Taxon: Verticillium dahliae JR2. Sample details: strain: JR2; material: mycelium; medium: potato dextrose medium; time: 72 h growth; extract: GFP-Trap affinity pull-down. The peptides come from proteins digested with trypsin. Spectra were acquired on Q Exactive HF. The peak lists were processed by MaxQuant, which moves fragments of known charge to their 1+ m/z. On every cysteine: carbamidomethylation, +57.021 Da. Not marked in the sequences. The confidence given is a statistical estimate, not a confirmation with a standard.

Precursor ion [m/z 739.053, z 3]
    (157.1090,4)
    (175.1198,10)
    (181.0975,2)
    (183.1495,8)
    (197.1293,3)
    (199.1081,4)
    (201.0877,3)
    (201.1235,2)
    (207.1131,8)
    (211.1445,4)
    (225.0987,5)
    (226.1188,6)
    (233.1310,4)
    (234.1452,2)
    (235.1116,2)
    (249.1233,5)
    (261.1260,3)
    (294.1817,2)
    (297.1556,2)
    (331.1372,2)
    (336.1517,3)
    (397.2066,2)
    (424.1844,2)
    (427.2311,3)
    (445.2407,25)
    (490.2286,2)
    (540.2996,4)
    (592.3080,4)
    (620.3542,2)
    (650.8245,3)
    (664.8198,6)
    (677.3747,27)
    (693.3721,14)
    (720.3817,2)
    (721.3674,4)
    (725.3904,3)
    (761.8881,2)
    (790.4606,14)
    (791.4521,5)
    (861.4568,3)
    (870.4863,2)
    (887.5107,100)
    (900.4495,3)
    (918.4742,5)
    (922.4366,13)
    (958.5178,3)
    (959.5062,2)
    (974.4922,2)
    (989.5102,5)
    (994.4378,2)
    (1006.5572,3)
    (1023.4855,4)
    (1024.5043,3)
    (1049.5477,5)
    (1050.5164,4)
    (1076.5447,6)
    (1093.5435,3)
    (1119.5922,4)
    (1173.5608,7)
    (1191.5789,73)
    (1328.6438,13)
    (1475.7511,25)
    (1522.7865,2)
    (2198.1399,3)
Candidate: RPYYIPAGASDHPLGGLGFAR
Confidence: 0.99
Modifications: none
Chemical formula: C102H151N29O27
Calculated mass: 2214.1334 Da
Cleavages seen: 11 of 20
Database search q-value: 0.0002
Residues the ladder does not order: R1-I5, P6-A7, G16-A20
Fragment annotation: y1-H2O at 157.1090, y1 at 175.1198, IP-CO internal at 183.1495, IP internal at 211.1445, PAG internal at 226.1188, PAGA internal at 297.1556, PYY internal at 424.1844, y6 at 620.3542, b12++ at 664.8198, y7 at 677.3747, b5 at 693.3721, y16++ at 761.8881, y8 at 790.4606, b7 at 861.4568, y9-NH3 at 870.4863, y9 at 887.5107, b8 at 918.4742, b9 at 989.5102, b10 at 1076.5447, b11-H2O at 1173.5608, b11 at 1191.5789, b12 at 1328.6438, y16 at 1522.7865